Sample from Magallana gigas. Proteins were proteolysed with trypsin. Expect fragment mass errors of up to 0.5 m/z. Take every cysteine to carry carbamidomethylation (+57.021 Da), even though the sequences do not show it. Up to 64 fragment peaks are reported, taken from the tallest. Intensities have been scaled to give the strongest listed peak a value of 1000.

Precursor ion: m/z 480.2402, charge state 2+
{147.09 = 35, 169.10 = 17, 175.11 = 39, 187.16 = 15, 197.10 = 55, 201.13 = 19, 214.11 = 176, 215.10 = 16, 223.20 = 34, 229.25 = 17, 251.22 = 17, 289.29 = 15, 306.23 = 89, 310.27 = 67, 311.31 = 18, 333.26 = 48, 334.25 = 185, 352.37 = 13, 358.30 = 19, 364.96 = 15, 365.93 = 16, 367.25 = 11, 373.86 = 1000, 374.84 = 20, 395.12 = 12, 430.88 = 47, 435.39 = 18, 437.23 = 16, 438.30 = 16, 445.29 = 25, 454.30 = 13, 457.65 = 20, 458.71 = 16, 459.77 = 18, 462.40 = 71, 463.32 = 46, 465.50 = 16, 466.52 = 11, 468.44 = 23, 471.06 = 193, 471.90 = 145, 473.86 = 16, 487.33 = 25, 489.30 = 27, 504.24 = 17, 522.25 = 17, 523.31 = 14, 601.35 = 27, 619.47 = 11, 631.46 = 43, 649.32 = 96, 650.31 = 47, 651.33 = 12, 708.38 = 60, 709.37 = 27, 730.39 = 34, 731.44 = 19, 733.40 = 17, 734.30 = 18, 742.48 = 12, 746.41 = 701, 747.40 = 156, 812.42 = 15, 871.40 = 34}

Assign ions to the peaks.
y1 +R 175.11
y4 +SLN 489.30
y5 +C 649.32
y6 +P 746.41
y6²⁺ 373.86
y7²⁺ +N 430.88
b2 +VN 214.11
b2-NH3 197.10
y5+i 650.31
y6+i 747.40

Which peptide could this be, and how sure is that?
VNPCSLNR
Match confidence: very strong, 99%

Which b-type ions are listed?
b2.

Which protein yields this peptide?
Fibropellin-1 (A0A8W8JHD7), residues 1943 to 1950 (other genes whose proteins hold it: 1).